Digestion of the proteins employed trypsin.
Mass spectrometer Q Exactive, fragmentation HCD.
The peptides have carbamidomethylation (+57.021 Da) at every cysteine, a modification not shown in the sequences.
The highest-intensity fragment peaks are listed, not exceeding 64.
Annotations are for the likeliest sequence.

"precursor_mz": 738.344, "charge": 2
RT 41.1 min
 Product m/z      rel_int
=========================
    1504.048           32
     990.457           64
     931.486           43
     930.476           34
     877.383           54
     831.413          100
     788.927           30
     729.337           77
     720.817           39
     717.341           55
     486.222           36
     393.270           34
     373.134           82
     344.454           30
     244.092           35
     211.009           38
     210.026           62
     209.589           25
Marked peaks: 717.341 = y7, 877.383 = y8, 990.457 = y9, 244.092 = b2, 373.134 = b3, 486.222 = b4, 729.337 = parent-H2O^2
Peptide candidates:
* DQEIICPVDSSGR 90%
Modified residues: only the fixed ones
Matched intensity: 46%
Bonds covered: 5 of 12
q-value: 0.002
Neutral mass: 1474.673 Da
Order not fixed by the main ion series: D1-Q2, P7-R13